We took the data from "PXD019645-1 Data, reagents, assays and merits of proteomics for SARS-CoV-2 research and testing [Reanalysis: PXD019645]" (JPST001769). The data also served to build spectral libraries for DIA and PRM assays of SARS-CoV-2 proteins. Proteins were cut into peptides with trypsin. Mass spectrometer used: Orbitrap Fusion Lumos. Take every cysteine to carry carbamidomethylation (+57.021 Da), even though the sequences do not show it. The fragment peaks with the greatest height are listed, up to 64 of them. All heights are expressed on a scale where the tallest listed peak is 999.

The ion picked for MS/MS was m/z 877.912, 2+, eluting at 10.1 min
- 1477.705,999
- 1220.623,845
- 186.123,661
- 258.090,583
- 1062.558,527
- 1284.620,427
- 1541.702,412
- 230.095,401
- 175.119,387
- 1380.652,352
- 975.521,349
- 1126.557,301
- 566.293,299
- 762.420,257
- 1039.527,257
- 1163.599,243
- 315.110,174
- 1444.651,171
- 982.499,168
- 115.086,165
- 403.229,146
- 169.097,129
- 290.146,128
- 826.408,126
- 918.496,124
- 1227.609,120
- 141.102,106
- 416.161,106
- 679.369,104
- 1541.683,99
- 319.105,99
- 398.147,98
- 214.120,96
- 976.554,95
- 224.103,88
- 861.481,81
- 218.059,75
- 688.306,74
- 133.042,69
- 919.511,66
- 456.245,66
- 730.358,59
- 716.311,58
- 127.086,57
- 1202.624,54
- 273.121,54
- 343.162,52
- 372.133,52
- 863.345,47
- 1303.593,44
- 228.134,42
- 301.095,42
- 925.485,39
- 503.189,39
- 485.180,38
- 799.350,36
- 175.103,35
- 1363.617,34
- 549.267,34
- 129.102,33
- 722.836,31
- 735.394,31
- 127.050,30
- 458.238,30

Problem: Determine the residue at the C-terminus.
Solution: Arginine, symbol R.

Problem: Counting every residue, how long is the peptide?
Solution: The peptide is 16 residues long.

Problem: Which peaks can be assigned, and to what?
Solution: y14-CH4SO = 1477.705, y12-CH4SO = 1220.623, a2 = 186.123, y10-CH4SO = 1062.558, y12 = 1284.620, y14 = 1541.702, y1 = 175.119, y13-CH4SO = 1380.652, y9-CH4SO = 975.521, y10 = 1126.557, y4 = 566.293, y9 = 1039.527, y11-CH4SO = 1163.599, internal-PCG = 315.110, y13 = 1444.651, y8 = 982.499, y3 = 403.229, y2 = 290.146, y6 = 826.408, y11 = 1227.609, internal-PCGT = 416.161, y5 = 679.369, internal-CGT = 319.105, b2 = 214.120, y7-CH4SO = 861.481, a7 = 688.306, imm. C(cam) = 133.042, b7 = 716.311, y2-NH3 = 273.121, internal-CGT-H2O = 301.095, y7 = 925.485, internal-PCGTS = 503.189, y4-NH3 = 549.267, y13^2+ = 722.836

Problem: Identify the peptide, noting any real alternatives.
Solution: NVPCGTSGGVM(ox)IYIDR
Confidence: 99%

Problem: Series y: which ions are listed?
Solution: y1, y2, y3, y4, y5, y6, y7, y8, y9, y10, y11, y12, y13 and y14.

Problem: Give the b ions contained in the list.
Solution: b2 and b7.

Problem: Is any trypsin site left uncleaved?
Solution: No.